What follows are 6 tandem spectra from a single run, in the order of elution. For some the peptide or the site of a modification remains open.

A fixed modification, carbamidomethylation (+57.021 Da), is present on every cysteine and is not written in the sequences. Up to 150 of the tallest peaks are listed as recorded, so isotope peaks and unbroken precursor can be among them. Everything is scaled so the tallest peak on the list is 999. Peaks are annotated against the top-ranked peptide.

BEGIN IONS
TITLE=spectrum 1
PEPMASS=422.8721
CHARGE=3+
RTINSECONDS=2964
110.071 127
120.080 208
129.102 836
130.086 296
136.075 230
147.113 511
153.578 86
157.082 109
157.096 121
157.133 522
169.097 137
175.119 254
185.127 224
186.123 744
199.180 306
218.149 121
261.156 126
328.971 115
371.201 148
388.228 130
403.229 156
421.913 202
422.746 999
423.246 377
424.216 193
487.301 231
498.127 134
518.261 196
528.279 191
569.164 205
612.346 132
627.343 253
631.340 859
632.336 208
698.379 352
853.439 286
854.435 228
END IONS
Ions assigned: -
Hits: unassigned

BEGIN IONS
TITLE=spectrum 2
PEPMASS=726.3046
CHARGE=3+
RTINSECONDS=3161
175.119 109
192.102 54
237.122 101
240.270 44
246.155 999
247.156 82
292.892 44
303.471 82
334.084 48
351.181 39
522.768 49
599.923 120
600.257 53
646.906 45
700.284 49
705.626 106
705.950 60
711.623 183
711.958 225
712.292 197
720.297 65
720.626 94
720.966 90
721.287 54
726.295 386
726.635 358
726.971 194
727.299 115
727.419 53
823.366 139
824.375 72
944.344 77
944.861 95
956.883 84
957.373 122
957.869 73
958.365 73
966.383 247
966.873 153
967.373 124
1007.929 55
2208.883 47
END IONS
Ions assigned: -
Hits: unknown

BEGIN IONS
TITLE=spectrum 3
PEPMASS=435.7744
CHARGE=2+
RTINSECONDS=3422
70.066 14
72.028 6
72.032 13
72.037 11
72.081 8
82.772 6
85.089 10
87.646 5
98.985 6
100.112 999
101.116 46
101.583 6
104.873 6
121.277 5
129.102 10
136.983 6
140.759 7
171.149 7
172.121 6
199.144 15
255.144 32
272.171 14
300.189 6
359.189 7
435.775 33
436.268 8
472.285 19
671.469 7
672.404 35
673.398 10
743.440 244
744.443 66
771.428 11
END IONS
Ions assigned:
- 129.10: y1-H2O
- 435.78: precursor 2+
- 70.07: P immonium
- 72.08: V immonium
Hits:
1. KGITPQVK	45%

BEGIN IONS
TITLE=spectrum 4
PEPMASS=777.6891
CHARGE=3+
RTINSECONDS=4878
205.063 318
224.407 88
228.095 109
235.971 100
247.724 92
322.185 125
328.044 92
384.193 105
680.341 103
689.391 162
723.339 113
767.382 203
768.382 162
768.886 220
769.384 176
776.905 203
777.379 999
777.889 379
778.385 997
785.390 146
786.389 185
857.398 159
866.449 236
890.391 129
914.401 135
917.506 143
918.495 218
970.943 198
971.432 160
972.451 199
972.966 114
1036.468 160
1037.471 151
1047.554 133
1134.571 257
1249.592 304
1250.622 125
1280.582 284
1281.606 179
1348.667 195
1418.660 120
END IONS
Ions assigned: -
Hits: none found

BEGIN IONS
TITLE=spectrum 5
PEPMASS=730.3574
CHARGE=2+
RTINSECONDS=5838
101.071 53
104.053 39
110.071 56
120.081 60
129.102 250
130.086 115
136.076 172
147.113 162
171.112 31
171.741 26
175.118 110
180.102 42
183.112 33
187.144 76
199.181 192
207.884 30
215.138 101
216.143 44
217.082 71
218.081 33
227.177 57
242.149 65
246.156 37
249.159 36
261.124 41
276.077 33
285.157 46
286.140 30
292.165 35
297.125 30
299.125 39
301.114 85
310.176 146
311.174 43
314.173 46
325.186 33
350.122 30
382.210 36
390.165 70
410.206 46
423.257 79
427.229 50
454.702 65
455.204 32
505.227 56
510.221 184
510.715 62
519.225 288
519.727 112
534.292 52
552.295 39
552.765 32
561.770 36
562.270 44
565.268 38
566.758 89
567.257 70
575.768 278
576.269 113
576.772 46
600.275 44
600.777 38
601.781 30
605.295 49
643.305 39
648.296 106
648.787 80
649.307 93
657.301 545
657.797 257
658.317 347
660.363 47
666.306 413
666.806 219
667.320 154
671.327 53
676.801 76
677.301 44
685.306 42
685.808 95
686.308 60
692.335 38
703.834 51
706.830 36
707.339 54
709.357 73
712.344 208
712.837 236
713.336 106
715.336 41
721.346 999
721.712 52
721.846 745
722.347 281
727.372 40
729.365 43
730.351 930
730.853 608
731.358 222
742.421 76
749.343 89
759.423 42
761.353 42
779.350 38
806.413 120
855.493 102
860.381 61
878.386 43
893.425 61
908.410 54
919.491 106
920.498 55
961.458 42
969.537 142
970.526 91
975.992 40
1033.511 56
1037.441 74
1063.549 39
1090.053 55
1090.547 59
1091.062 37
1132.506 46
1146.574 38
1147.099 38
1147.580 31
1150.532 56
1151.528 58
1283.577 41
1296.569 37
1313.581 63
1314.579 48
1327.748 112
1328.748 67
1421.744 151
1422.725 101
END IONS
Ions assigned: -
Hits: no confident match

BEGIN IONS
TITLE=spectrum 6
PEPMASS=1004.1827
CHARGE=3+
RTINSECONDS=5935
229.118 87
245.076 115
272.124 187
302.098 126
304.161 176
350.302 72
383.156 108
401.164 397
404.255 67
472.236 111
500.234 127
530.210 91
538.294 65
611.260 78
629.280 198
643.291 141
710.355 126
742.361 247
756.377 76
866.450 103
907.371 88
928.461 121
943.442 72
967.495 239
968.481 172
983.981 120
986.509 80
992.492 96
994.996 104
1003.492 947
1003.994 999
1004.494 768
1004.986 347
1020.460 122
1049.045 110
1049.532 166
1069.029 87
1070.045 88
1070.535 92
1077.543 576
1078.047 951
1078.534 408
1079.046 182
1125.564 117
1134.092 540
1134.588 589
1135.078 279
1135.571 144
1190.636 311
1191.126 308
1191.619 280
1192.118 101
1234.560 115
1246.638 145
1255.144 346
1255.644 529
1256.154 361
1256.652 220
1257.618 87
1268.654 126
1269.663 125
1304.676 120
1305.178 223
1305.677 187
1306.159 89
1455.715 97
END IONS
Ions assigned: -
Hits: no reliable match
Part of the spectrum fits: VGDEVEIIGLQEENSKTTVTGVEMFRK, 3+, precursor 1003.51. Ions: b3 272.12, b4 401.16, b5 500.23, b6 629.28, b7 742.36, y7 866.45

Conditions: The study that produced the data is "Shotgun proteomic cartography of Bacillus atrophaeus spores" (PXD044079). The sample derives from Bacillus atrophaeus ATCC 9372. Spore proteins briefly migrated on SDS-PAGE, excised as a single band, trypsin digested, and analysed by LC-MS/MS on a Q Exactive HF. Experimental condition: strain: ATCC 9372; material: spores; extract: SDS-PAGE single band, trypsin digest. For digestion, trypsin was used. MS/MS acquired on Q Exactive HF.